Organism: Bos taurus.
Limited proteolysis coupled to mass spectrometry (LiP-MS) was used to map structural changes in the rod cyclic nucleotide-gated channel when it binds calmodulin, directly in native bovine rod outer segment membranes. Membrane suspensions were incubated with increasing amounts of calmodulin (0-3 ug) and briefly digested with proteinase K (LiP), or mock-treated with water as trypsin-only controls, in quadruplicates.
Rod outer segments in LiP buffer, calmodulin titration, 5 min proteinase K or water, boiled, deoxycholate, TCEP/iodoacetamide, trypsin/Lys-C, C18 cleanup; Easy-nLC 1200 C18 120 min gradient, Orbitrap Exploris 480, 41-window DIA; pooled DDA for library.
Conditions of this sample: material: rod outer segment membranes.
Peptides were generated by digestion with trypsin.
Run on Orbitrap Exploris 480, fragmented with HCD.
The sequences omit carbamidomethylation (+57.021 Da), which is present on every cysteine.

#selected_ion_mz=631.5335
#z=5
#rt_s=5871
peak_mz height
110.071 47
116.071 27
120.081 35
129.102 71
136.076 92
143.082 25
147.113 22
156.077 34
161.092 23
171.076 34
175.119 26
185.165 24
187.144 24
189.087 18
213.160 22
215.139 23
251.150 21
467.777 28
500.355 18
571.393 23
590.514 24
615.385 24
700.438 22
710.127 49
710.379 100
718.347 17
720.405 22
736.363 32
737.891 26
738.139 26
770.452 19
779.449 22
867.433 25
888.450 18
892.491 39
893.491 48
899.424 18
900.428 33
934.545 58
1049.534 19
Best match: STQPGREEGTSLELEHLNLQPHEGLLLR 60%
Peak labels:
934.545	y8
110.071	imm(H)
171.076	b2-H2O
467.777	y8++
175.119	y1
571.393	y5
161.092	a2
700.438	y6
189.087	b2